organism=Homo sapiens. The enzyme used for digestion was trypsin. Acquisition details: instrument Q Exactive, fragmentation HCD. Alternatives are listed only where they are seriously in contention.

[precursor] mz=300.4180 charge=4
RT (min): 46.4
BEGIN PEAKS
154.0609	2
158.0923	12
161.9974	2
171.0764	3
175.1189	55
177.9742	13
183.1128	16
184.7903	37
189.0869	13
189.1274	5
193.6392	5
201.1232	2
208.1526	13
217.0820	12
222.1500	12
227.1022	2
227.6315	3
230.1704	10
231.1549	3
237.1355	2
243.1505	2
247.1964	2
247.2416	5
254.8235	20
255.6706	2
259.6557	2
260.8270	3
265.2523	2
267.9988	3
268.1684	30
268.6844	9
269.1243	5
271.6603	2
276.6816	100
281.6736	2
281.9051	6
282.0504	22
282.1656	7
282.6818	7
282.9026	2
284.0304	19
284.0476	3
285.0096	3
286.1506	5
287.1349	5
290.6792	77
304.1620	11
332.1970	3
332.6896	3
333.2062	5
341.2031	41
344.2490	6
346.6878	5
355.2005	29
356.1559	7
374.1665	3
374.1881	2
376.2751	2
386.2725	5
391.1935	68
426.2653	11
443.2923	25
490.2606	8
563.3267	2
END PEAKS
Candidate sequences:
- (+229.16)-RGHEVSER (99%)
Elemental formula: C46[13C]4H84N17[15N]O16; Precursor error: +1.0 ppm; Matched intensity: 48%; Cleavages seen: 7 of 7; Protein: Inositol 1,4,5-trisphosphate-gated calcium channel ITPR3 (ITPR3, Q14573); Protein positions: 1850-1857; Order not shown by the fragments: none
Fragment ions:
| m/z | ion |
|---|---|
| 290.6792 | b3^2 |
| 391.1935 | y3 |
| 175.1189 | y1 |
| 355.2005 | b4^2 |
| 443.2923 | b2 |
| 189.0869 | internal SE-CO |
| 222.1500 | b2^2 |
| 217.0820 | internal SE |
| 158.0923 | y1-NH3 |
| 426.2653 | b2-NH3 |
| 304.1620 | y2 |
| 230.1704 | whole tag |
| 490.2606 | y4 |
| 282.1656 | b3-NH3^2 |
| 193.6392 | b1^2 |
| 346.6878 | b4-NH3^2 |
| 287.1349 | y2-NH3 |
| 386.2725 | b1 |
| 286.1506 | y2-H2O |
| 374.1665 | y3-NH3 |
| 281.6736 | b3-H2O^2 |
| 563.3267 | b3-NH3 |
| 237.1355 | b4^3 |